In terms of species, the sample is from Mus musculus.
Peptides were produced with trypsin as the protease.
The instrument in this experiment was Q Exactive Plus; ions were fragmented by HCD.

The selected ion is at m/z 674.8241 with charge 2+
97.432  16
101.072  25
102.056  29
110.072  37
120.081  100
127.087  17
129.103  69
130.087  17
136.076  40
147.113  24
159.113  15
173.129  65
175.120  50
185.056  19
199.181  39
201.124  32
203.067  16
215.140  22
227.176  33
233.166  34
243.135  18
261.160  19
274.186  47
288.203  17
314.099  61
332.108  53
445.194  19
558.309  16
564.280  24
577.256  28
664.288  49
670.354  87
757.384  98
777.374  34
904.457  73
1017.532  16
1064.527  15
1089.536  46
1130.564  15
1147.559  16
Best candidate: DSELFSPPSDVR (prob. 99%)
Modifications: none; Elemental formula: C58H89N15O22; Monoisotopic mass: 1347.6307 Da; Error: +2.2 ppm; Matched intensity: 53%; From protein: tRNA (guanine(37)-N(1))-methyltransferase (Trmt5, Q9D0C4); Neutral mass: 1347.634 Da
Assignments: 102.056 immonium E, 120.081 immonium F, 175.120 y1+, 185.056 b2-H2O+, 203.067 b2+, 215.140 internal-EL-CO, 233.166 internal-LF-CO, 243.135 internal-EL, 261.160 internal-LF, 274.186 y2+, 314.099 b3-H2O+, 332.108 b3+, 445.194 b4+, 670.354 y6+, 757.384 y7+, 904.457 y8+, 1017.532 y9+